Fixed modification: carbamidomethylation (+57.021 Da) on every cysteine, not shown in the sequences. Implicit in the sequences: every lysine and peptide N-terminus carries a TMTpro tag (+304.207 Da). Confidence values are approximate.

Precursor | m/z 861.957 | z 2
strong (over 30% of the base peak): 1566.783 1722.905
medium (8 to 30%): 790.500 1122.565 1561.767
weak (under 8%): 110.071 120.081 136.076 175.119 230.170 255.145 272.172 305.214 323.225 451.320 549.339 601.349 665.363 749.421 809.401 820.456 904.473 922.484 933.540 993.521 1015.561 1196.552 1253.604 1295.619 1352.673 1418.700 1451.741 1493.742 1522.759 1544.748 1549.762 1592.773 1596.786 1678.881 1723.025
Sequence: Q[-17.0265]YETLAEMVVPR
Est. probability: 0.70
Close rivals: anything else (0.30)
Measured neutral mass: 1721.899 Da
Peak labels:
136.076	imm(Y)
175.119	y1
255.145	y2-NH3
272.172	y2
305.214	intact tag
601.349	y5
809.401	b4
904.473	b5-H2O
922.484	b5
993.521	b6
1015.561	y9
1122.565	b7
1253.604	b8
1352.673	b9
1451.741	b10
1722.905	precursor

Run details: Organism: Rattus norvegicus. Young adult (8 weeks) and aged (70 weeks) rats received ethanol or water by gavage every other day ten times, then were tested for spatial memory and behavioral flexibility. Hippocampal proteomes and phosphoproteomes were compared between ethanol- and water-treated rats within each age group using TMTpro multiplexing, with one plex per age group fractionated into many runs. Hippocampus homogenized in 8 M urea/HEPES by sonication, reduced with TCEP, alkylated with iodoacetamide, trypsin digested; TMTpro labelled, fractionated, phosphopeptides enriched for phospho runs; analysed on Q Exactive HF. Sample details: material: hippocampus; time: young adult (8 weeks old at start); tmt mix: ethanol gavage and water gavage rats; fraction: 7. Protease used: trypsin. Tandem mass spectra were obtained on Q Exactive HF.